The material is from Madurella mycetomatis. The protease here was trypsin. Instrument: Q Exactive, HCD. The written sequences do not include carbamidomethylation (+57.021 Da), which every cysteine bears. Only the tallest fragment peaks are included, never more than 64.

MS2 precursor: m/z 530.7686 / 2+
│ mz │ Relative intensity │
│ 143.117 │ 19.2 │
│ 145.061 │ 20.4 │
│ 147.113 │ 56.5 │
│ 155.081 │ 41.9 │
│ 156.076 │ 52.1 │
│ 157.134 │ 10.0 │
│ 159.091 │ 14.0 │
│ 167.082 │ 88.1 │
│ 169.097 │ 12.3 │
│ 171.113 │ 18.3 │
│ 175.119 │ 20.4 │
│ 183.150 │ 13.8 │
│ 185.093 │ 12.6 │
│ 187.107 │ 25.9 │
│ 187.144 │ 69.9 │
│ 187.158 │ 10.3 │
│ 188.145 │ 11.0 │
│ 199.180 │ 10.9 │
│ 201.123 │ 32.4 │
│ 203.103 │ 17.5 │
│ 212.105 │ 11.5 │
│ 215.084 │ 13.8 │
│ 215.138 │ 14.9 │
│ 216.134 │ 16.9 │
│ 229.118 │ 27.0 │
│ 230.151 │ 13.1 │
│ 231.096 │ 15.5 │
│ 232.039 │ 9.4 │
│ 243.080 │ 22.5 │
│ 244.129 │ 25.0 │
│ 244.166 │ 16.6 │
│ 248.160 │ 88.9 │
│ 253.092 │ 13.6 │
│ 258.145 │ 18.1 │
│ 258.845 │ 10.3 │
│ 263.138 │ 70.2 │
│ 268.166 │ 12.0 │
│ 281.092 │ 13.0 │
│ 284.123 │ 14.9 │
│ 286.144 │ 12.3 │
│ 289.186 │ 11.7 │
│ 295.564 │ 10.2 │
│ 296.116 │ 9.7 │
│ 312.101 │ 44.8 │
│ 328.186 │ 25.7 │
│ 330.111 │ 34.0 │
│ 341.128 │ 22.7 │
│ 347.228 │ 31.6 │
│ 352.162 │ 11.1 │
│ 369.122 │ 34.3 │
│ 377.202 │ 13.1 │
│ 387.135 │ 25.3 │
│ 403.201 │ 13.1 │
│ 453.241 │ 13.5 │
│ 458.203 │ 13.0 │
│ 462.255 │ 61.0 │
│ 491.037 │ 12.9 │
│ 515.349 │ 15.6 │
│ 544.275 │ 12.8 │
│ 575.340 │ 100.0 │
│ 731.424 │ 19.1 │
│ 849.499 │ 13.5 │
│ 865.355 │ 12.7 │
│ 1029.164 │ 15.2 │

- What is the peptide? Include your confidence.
  [-17.0265]-QMSGVIDVTK
Conf.: near certain, 99%

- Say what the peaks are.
  147.113 y1, 248.160 y2, 347.228 y3, 462.255 y4, 575.340 y5, 731.424 y7, 243.080 b2, 330.111 b3, 387.135 b4, 230.151 y2-H2O, 312.101 b3-H2O, 369.122 b4-H2O, 215.084 a2, 244.129 internal-SGV, 328.186 internal-VID